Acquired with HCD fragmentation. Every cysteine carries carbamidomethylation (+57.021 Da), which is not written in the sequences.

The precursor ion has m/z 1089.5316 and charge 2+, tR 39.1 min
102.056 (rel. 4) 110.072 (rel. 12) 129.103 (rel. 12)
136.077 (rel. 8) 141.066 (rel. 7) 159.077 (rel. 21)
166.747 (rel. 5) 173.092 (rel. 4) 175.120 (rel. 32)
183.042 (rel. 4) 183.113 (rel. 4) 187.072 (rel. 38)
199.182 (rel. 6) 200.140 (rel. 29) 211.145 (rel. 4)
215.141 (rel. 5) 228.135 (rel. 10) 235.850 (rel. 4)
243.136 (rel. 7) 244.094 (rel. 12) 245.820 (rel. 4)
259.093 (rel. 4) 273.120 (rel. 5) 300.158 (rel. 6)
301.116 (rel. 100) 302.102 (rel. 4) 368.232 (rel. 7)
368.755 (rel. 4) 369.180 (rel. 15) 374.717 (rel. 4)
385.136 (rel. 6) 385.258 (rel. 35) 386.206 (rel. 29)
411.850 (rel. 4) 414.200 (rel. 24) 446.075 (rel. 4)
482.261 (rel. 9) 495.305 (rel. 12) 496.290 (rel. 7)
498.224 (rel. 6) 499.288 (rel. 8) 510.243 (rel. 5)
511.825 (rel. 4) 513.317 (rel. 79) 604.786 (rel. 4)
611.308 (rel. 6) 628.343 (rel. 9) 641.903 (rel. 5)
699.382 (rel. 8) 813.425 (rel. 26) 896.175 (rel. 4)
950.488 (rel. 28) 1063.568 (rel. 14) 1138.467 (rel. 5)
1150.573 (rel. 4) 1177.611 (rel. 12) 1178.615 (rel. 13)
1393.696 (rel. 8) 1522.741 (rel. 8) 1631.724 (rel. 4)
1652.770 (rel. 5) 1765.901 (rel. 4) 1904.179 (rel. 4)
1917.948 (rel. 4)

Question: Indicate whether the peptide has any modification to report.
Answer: The answer is no.

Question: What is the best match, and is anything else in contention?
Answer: GENILEESENLHNADQPLR
Estimated confidence: firm

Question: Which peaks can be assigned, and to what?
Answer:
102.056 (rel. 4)[imm(E)] 110.072 (rel. 12)[imm(H)] 129.103 (rel. 12)[none]
136.077 (rel. 8)[none] 141.066 (rel. 7)[none] 159.077 (rel. 21)[a2]
166.747 (rel. 5)[none] 173.092 (rel. 4)[none] 175.120 (rel. 32)[y1]
183.042 (rel. 4)[none] 183.113 (rel. 4)[none] 187.072 (rel. 38)[b2]
199.182 (rel. 6)[none] 200.140 (rel. 29)[int. NI-CO] 211.145 (rel. 4)[int. PL]
215.141 (rel. 5)[int. LE-CO] 228.135 (rel. 10)[int. NI] 235.850 (rel. 4)[none]
243.136 (rel. 7)[int. LE] 244.094 (rel. 12)[int. EN] 245.820 (rel. 4)[none]
259.093 (rel. 4)[int. EE] 273.120 (rel. 5)[a3] 300.158 (rel. 6)[none]
301.116 (rel. 100)[b3] 302.102 (rel. 4)[none] 368.232 (rel. 7)[y3-NH3]
368.755 (rel. 4)[none] 369.180 (rel. 15)[none] 374.717 (rel. 4)[none]
385.136 (rel. 6)[none] 385.258 (rel. 35)[y3] 386.206 (rel. 29)[a4]
411.850 (rel. 4)[none] 414.200 (rel. 24)[b4] 446.075 (rel. 4)[none]
482.261 (rel. 9)[none] 495.305 (rel. 12)[y4-H2O] 496.290 (rel. 7)[y4-NH3]
498.224 (rel. 6)[none] 499.288 (rel. 8)[none] 510.243 (rel. 5)[none]
511.825 (rel. 4)[none] 513.317 (rel. 79)[y4] 604.786 (rel. 4)[none]
611.308 (rel. 6)[none] 628.343 (rel. 9)[y5] 641.903 (rel. 5)[none]
699.382 (rel. 8)[y6] 813.425 (rel. 26)[y7] 896.175 (rel. 4)[none]
950.488 (rel. 28)[y8] 1063.568 (rel. 14)[y9] 1138.467 (rel. 5)[none]
1150.573 (rel. 4)[none] 1177.611 (rel. 12)[y10] 1178.615 (rel. 13)[y10 isotope]
1393.696 (rel. 8)[y12] 1522.741 (rel. 8)[y13] 1631.724 (rel. 4)[none]
1652.770 (rel. 5)[none] 1765.901 (rel. 4)[none] 1904.179 (rel. 4)[none]
1917.948 (rel. 4)[none]

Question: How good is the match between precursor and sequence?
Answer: Expected m/z 1089.5247; deviation +6.3 ppm.

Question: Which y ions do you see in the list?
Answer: y1, y3, y4, y5, y6, y7, y8, y9, y10, y12 and y13.

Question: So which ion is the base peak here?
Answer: The annotation at m/z 301.116 is b3, which stands for the first 3 residues (GEN), charge 1+.